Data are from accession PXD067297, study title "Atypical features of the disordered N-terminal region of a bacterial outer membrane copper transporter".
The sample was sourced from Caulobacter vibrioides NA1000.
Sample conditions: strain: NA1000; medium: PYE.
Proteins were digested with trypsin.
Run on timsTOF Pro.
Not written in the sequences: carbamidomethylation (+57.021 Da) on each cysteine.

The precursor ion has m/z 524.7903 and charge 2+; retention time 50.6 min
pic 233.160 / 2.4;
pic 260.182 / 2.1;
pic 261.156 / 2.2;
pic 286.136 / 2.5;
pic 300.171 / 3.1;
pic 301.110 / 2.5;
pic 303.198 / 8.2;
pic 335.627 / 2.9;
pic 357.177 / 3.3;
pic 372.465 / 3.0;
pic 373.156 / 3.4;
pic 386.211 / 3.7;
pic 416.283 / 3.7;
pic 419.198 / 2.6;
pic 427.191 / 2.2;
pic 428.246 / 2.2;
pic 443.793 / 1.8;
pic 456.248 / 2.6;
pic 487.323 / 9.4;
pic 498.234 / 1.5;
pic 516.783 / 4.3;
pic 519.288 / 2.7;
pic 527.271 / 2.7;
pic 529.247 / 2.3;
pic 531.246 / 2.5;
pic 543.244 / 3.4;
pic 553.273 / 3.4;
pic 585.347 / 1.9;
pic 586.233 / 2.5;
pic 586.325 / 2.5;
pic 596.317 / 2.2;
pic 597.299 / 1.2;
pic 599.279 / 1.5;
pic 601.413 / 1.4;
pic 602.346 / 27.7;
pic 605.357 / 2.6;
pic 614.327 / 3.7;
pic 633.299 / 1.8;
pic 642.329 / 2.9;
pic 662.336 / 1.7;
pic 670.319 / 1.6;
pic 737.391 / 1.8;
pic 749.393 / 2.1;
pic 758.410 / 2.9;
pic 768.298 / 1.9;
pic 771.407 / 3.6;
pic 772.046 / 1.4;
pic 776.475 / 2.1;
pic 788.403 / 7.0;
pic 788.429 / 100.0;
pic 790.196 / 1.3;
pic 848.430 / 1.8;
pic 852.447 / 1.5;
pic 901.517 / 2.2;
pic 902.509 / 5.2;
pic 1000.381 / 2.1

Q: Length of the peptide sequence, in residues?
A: Residue count: 9.

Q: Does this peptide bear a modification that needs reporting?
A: No, none to report.

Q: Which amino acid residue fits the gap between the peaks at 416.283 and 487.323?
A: The gap is 71.040, which matches alanine (A), residue mass 71.037.

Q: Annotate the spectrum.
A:
y3 +GVK	303.198
y4 +L	416.283
y5 +A	487.323
y6 +D	602.346
y7 +W	788.429
y8 +I	901.517
b2 +FI	261.156
b5 +WDA	633.299
y7-NH3	771.407
y7-NH3^2	386.211
a2	233.160
IW internal	300.171
DALG internal	357.177

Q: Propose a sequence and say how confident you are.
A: FIWDALGVK, 0.99

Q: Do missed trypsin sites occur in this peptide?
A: The peptide contains none.

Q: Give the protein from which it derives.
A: Membrane alanine aminopeptidase (CCNA_01202, A0A0H3C5Y0), residues 340 to 348.

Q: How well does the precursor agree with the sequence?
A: The theoretical m/z is 524.7949, which gives an error of -8.8 ppm.

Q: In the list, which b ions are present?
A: b2 and b5.